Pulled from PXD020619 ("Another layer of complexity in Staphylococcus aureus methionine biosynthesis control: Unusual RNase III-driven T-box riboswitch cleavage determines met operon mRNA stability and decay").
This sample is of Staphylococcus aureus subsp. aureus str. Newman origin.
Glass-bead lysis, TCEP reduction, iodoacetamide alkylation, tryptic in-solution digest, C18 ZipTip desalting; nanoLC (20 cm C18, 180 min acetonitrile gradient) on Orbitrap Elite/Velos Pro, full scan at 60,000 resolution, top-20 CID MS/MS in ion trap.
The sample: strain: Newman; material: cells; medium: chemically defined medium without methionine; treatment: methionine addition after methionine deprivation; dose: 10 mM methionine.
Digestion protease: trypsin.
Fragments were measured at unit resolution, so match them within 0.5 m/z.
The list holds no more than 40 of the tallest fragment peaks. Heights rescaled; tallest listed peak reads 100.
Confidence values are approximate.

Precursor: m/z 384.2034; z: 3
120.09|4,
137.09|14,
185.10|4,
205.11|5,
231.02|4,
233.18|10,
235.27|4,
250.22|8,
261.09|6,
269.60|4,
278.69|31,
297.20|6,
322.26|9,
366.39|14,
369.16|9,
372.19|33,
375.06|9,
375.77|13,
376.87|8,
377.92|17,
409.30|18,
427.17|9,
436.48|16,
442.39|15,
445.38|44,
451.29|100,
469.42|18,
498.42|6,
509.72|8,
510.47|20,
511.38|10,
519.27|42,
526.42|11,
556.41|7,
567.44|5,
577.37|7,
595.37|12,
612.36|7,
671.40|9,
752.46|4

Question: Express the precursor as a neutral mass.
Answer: 1149.588 Da, calculated as (m/z − 1.00728) × 3.

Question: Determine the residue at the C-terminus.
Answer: Arginine (R)

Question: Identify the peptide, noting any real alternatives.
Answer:
1. LK[Label:13C(6)15N(2)]TEDFSHR[Label:13C(6)15N(4)]	0.99

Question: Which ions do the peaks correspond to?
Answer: imm. F (120.09), y1 (185.10), y3++ (205.11), b2-NH3 (233.18), b2 (250.22), y4++ (278.69), y2 (322.26), b6++ (372.19), y3 (409.30), y7-H2O++ (442.39), y7++ (451.29), y8-H2O++ (510.47), y8++ (519.27), y4 (556.41), b5-H2O (577.37), b5 (595.37), y5 (671.40)

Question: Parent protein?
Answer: DUF5067 domain-containing protein (NWMN_0753, A0A0H3K6U8), residues 192 to 200.

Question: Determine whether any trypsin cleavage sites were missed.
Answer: No, none.